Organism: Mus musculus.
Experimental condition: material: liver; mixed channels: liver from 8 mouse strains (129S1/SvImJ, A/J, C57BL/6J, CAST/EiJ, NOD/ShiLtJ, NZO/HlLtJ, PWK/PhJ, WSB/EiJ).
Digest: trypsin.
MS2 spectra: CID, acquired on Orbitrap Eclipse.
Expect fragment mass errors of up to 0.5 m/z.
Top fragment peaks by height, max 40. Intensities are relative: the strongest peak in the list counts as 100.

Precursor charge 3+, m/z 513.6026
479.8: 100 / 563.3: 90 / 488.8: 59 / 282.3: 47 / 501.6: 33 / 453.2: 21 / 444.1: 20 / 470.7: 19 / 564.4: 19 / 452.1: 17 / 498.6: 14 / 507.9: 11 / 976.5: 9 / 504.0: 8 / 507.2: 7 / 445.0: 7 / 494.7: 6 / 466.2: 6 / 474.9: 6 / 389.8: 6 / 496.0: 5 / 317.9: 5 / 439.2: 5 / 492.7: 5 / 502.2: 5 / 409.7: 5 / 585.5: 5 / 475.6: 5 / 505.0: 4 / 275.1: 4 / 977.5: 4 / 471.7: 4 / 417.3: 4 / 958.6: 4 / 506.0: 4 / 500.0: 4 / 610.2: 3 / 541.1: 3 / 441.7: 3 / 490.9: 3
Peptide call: [+304.2071]-FPPDGSAPYGAR
Conf.: very high, 99%
Calculated monoisotopic mass: 1537.7850 Da
Precursor mass error: +0.6 ppm
Intensity explained: 71%
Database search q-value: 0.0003
Protein match: Fructose-1,6-bisphosphatase 1 (Fbp1, Q9QXD6)
Measured neutral mass: 1537.786 Da
Order not shown by the fragments: P2-D4, G5-S6, Y9-R12
Fragment annotation: 282.3 [y5(2+)], 317.9 [y6(2+)], 389.8 [y8(2+)], 444.1 [b6-H2O(2+)], 452.1 [b1], 453.2 [b6(2+)], 466.2 [y4], 479.8 [b7-H2O(2+)], 488.8 [b7(2+)], 507.9 [prec-H2O(3+)], 563.3 [y5], 564.4 [y5 isotope], 958.6 [b7-H2O], 976.5 [b7], 977.5 [b7 isotope]